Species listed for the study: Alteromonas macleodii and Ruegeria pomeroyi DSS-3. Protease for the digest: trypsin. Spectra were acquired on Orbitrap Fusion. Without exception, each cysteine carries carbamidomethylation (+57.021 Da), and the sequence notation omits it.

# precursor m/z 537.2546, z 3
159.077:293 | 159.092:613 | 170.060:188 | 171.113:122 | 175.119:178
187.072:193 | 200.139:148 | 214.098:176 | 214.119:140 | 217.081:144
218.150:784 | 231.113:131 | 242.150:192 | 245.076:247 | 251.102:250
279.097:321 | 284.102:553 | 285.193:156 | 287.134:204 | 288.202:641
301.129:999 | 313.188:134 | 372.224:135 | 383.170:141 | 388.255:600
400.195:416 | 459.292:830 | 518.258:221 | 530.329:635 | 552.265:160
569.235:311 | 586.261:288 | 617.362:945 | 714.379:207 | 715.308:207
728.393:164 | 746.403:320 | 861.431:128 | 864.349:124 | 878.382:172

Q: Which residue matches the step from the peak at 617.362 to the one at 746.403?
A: The difference is 129.041, which corresponds to glutamate (E), residue mass 129.043.

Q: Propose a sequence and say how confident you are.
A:
* WNVADYDESAAGIAK | secure, 99%

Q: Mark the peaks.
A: 159.077 -> int(SA), 159.092 -> imm W, 171.113 -> int(VA), 187.072 -> int(AD), 200.139 -> y2-H2O, 214.119 -> int(NV), 217.081 -> int(ES), 218.150 -> y2, 242.150 -> int(AGI), 245.076 -> int(DE), 251.102 -> int(DY-CO), 279.097 -> int(DY), 284.102 -> b2-NH3, 287.134 -> int(SAAG), 301.129 -> b2, 313.188 -> int(AAGI), 383.170 -> b3-NH3, 388.255 -> y4, 400.195 -> b3, 459.292 -> y5, 530.329 -> y6, 569.235 -> b5-NH3, 586.261 -> b5, 617.362 -> y7, 728.393 -> y8-H2O, 746.403 -> y8, 861.431 -> y9, 864.349 -> b7

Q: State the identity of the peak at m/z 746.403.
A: The peak at m/z 746.403 belongs to y8, i.e. the last 8 residues (ESAAGIAK), charge 1+.

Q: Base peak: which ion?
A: m/z 301.129 represents b2, namely the first 2 residues (WN), charge 1+.

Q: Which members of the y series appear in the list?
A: y2, y4, y5, y6, y7, y8 and y9.